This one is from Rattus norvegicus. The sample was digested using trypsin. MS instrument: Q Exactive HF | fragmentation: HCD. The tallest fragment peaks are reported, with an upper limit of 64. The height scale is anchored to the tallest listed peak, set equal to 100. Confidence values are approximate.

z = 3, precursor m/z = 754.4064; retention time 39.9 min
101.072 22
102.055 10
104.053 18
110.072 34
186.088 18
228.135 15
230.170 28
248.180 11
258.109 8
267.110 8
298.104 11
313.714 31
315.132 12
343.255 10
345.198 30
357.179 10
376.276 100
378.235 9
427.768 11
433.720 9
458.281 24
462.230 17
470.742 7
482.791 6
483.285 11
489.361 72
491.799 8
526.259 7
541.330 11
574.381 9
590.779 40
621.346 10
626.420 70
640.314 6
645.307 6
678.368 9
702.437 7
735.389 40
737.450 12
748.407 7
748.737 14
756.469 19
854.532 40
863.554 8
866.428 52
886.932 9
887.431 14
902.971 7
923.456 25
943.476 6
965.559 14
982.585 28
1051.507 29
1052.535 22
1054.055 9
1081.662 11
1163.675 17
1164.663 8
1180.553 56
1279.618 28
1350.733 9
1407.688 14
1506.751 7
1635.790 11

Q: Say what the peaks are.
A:
- y1, 376.276
- y2, 489.361
- y3, 626.420
- y3++, 313.714
- y4++, 378.235
- y5, 854.532
- y5++, 427.768
- y6, 982.585
- y6++, 491.799
- y7, 1081.662
- y7++, 541.330
- b1, 343.255
- b2, 458.281
- b3, 621.346
- b4, 678.368
- b5, 735.389
- b6, 866.428
- b7, 923.456
- b8, 1051.507
- b9, 1180.553
- b10, 1279.618
- b11, 1407.688
- b12, 1506.751
- b13, 1635.790
- b14++, 886.932
- b15++, 943.476
- y4-H2O, 737.450
- y6-NH3, 965.559
- y6-H2O++, 482.791
- y6-NH3++, 483.285
- prec-H2O+++, 748.407
- prec-NH3+++, 748.737
- internal GQ, 186.088
- internal VQ, 228.135
- internal QE, 258.109
- internal EH, 267.110
- internal GQE, 315.132
- internal QEV, 357.179
- imm. Q, 101.072
- imm. E, 102.055
- imm. M, 104.053
- imm. H, 110.072
- intact tag, 230.170
- b14++ isotope, 887.431

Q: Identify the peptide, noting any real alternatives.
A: (tmt)-LDYGGMGQEVQVEHIK(tmt)
Reliability: firm

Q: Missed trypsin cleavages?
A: No missed sites.

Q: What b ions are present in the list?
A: b1, b2, b3, b4, b5, b6, b7, b8, b9, b10, b11, b12, b13, b14 and b15.

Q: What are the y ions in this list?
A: y1, y2, y3, y4, y5, y6 and y7.